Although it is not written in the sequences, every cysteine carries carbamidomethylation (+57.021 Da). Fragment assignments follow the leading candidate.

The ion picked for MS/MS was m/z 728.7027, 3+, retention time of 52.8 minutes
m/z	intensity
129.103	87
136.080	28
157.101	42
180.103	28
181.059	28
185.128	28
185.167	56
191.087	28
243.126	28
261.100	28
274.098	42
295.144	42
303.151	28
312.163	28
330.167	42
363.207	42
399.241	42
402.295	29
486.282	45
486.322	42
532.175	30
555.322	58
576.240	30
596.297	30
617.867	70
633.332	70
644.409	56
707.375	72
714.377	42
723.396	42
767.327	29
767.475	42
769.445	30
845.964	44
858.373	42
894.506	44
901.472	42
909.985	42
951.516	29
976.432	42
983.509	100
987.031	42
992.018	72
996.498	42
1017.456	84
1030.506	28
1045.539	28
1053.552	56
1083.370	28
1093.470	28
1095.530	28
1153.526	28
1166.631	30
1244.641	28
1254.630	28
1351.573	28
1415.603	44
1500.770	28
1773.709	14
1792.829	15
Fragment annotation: 644.409 = y5 | 894.506 = y7 | 617.867 = y10^2+ | 845.964 = y14^2+ | 909.985 = y15^2+ | 983.509 = y16^2+ | 723.396 = y12-H2O^2+ | 901.472 = y15-NH3^2+ | 951.516 = y16-CH4SO^2+ | 191.087 = a2
Best hit: M[Oxidation]AM[Oxidation]QNLNDRLASYLEKVR
How sure: 0.90
Other possibilities: none found
PTMs: oxidation on M1 and oxidation on M3
Chemical formula: C91H154N28O30S2
Explained intensity: 20%
Bonds covered: 6 of 17
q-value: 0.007
Residues the ladder does not order: M1-A2, N5-D8, R9-A11, S12-Y13, L14-R18

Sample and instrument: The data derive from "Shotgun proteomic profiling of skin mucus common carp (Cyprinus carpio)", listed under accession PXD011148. Sample organism: Cyprinus carpio. Experimental condition: material: skin mucus; treatment: Ichthyophthirius multifiliis exposure by cohabitation; time: 9 days post-exposure; group: exposed 9 days. Protease for the digest: trypsin. The measurements were made on TripleTOF 5600.